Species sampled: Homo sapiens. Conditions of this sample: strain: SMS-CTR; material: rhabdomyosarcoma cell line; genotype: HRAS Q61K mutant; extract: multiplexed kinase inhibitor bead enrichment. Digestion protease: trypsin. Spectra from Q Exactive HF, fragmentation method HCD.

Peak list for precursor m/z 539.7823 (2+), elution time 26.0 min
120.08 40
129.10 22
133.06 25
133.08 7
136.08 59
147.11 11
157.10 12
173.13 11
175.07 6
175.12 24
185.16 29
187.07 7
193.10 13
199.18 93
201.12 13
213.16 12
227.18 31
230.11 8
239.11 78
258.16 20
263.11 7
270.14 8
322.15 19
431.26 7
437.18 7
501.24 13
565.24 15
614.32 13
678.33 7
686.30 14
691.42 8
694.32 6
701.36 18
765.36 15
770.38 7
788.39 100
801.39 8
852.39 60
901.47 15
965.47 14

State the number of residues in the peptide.
It has 9 residues.

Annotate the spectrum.
y1 175.12
a2 199.18
b2 227.18
y2-CH4SO 258.16
y2 322.15
y3 437.18
y4-CH4SO 501.24
y4 565.24
y5-CH4SO 614.32
y5 678.33
y6-CH4SO 701.36
y6 765.36
y7-CH4SO 788.39
y7 852.39
y8-CH4SO 901.47
y8 965.47

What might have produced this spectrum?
{"ILSSIQDM(+15.99)R": "near certain"}

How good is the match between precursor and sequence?
Calculation gives m/z 539.7817, hence an error of +1.1 ppm.

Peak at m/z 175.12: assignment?
m/z 175.12 corresponds to y1, i.e. the last residue (R), charge 1+.

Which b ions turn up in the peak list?
b2.

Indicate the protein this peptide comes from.
Ephrin type-B receptor 3 (EPHB3, P54753), residues 979 to 987.